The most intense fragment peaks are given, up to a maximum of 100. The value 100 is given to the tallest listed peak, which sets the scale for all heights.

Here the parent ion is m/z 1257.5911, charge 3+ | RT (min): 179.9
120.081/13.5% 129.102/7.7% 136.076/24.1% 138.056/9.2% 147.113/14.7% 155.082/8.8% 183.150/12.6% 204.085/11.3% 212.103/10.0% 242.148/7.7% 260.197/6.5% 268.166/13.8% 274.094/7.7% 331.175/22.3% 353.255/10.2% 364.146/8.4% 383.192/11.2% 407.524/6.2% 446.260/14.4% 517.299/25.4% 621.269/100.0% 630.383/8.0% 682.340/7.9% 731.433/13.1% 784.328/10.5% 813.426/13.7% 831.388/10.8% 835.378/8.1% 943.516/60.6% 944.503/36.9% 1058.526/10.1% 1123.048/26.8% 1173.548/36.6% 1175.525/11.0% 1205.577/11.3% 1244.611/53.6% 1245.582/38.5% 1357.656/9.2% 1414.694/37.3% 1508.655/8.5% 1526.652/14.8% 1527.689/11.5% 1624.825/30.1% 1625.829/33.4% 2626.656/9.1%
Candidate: YAGEGPVETSGDSLYPGGFFDPLGLADDPDTLAE[Carbamidomethyl]LK
ID confidence: about even
Runners-up: none close
Measured neutral mass: 3769.751 Da
Marked peaks: {"120.081": "F immonium", "129.102": "y1-H2O", "136.076": "Y immonium", "147.113": "y1", "155.082": "GP internal", "212.103": "PGG internal", "242.148": "GLA internal", "260.197": "y2", "268.166": "PLG internal", "383.192": "EGPV internal", "446.260": "y3", "517.299": "y4", "621.269": "PGGFFD internal", "630.383": "y5", "731.433": "y6", "943.516": "y8", "1058.526": "y9", "1123.048": "y21++", "1173.548": "y10", "1244.611": "y11", "1414.694": "y13", "1508.655": "b15-H2O", "1526.652": "b15", "1624.825": "y15", "1625.829": "y15 M+1"}

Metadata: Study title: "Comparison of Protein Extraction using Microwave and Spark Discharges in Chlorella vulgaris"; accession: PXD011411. Material from Chlorella vulgaris was analysed. The sample: material: whole cells; treatment: spark discharge; extract: pellet; time: directly processed. Digestion enzyme: trypsin. Setup: Q Exactive, HCD.